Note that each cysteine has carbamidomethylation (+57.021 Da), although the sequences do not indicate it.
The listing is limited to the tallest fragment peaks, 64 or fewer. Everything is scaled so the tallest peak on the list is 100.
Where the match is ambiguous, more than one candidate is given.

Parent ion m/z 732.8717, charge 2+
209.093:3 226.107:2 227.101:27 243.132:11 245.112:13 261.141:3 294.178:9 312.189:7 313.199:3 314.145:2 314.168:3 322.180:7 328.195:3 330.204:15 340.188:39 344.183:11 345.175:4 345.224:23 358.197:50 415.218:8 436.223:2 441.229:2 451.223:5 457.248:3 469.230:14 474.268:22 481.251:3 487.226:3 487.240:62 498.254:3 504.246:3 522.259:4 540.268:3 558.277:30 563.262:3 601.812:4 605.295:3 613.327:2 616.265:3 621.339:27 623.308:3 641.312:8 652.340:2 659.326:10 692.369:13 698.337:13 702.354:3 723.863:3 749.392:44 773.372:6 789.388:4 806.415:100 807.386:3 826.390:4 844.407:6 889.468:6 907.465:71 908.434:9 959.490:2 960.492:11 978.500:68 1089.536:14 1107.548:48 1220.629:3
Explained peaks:
mz,ion
227.101,b(2)-H2O+
243.132,internal LE
245.112,b(2)+
328.195,y(3)-NH3+
330.204,a(3)+
340.188,b(3)-H2O+
344.183,internal TLE
345.224,y(3)+
358.197,b(3)+
415.218,internal TLEA
469.230,b(4)-H2O+
474.268,y(4)+
487.240,b(4)+
540.268,b(5)-H2O+
558.277,b(5)+
601.812,y(12)-H2O++
621.339,y(5)+
641.312,b(6)-H2O+
652.340,y(13)-H2O++
659.326,b(6)+
692.369,y(6)+
698.337,b(7)-H2O+
723.863,prec-H2O++
749.392,y(7)+
773.372,b(8)+
789.388,y(8)-NH3+
806.415,y(8)+
826.390,b(9)-H2O+
844.407,b(9)+
907.465,y(9)+
960.492,y(10)-H2O+
978.500,y(10)+
1089.536,y(11)-H2O+
1107.548,y(11)+
1220.629,y(12)+
Peptide: [Acetyl]-TTLEATGGAFELGR 99%
Mods: acetylation on the N-terminus | Matched intensity: 88% | Protein's organism: Caulobacter vibrioides | Neutral mass: 1463.729 Da | Residues whose order the peaks leave open: T1-T2, L12-R14

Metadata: The sample was prepared from Caulobacter vibrioides NA1000. Recorded for this sample: strain: NA1000; material: whole cells. Proteolysis was carried out with trypsin. Source instrument: timsTOF Pro.